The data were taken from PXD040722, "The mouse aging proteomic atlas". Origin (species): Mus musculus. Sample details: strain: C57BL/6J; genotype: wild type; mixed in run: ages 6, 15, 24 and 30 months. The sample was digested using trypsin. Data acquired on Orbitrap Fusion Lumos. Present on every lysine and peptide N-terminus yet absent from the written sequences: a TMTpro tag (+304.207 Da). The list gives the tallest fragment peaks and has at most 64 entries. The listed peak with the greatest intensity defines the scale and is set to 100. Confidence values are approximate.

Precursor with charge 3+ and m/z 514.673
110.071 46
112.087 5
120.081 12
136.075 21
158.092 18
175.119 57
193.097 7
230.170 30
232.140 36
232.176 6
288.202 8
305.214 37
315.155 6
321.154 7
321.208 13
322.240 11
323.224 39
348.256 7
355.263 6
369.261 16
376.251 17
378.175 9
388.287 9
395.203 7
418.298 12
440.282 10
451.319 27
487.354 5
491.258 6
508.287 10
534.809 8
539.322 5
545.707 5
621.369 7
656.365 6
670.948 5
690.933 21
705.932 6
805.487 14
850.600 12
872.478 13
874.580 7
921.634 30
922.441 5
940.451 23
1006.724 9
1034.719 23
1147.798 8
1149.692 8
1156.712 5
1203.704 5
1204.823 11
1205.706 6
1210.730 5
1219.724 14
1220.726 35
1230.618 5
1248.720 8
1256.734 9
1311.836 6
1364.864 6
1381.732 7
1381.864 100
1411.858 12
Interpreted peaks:
- 112.09: Imm-R-NH3
- 136.08: Imm-Y
- 158.09: y1-NH3
- 175.12: y1
- 305.21: tag ion
- 321.15: y2-NH3
- 369.26: b1^2+
- 378.18: y3-NH3
- 395.20: y3
- 491.26: y4-NH3
- 508.29: y4
- 621.37: y5
- 805.49: y7
- 850.60: b2
- 921.63: b3
- 1006.72: a4
- 1034.72: b4
- 1147.80: b5
- 1204.82: b6
Best match: KIAILGYR, probability 99%
PTMs: only the fixed ones
Molecular formula: C60[13C]14H126N14[15N]4O16
Monoisotopic mass: 1540.9950 Da
Bond coverage: 7 of 7
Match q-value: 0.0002
Observed mass: 1540.997 Da